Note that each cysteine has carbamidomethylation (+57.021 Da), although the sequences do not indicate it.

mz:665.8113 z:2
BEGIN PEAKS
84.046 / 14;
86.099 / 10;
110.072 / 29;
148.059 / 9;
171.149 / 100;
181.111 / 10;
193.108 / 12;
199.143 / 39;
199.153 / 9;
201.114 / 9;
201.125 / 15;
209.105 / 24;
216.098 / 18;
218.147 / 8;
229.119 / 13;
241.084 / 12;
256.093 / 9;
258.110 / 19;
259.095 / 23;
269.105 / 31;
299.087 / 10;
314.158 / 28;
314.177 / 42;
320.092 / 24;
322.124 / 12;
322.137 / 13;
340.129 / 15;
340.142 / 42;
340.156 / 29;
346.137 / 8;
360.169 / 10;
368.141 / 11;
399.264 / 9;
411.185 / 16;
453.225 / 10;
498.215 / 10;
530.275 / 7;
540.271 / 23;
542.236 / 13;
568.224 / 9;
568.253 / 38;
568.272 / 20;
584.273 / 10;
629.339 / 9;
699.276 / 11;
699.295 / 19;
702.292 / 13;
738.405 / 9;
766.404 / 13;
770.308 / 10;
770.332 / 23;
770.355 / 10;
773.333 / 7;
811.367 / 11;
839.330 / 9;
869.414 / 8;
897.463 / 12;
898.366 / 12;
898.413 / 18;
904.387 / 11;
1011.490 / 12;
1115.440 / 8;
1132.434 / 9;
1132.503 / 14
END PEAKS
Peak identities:
mz,ion
84.046,imm E-H2O
86.099,imm L/I
110.072,imm H
148.059,y1
171.149,a2
199.143,b2
258.110,y2-H2O
259.095,y2-NH3
314.177,b3
346.137,y3-NH3
360.169,int DLM
411.185,int AHMA
540.271,b5-H2O
629.339,b6
702.292,y6
738.405,a7
766.404,b7
773.333,y7
897.463,b8
904.387,y8
1115.440,y10-NH3
1132.503,y10
Likeliest peptide: VVDLMAHMASQE
Chance of being right: 0.99
PTMs: none; Error: +1.8 ppm; Bonds covered: 8 of 11; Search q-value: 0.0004

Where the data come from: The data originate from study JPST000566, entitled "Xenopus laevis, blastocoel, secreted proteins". The sample was prepared from Xenopus laevis. Digestion was done with trypsin.